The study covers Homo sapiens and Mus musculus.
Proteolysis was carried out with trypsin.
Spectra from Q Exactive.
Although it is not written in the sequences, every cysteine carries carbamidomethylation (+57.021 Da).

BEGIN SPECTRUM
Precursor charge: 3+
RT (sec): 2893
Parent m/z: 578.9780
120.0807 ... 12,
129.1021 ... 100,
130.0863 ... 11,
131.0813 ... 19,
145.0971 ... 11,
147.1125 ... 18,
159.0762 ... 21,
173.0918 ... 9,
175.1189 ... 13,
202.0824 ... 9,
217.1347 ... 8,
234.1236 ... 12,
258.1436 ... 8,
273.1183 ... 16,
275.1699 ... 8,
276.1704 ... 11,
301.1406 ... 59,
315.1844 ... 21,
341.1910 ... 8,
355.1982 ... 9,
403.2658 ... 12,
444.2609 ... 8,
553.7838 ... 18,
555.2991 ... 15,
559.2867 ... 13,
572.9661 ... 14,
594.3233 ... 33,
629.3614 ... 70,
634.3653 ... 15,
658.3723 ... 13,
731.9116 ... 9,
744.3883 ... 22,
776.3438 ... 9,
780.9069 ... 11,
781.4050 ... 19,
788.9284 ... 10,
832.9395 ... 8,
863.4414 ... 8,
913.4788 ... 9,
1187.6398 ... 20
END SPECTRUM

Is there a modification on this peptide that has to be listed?
No, there is none to report.

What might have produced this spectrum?
* ASNFKPFAKDPEKQK (confidence 0.99)

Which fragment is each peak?
129.1021	y1-H2O
629.3614	y5
594.3233	y10^2+
744.3883	y6
159.0762	b2
315.1844	y5^2+
1187.6398	y10
131.0813	a2
553.7838	b10^2+
147.1125	y1
273.1183	b3
555.2991	y14^3+
658.3723	y11^2+
559.2867	PFAKD internal
403.2658	y3
120.0807	immonium F
276.1704	FK internal
130.0863	y1-NH3
788.9284	y13^2+
731.9116	y12^2+
202.0824	SN internal
355.1982	PEK internal
863.4414	b8
275.1699	y2
444.2609	KPFA internal
258.1436	y2-NH3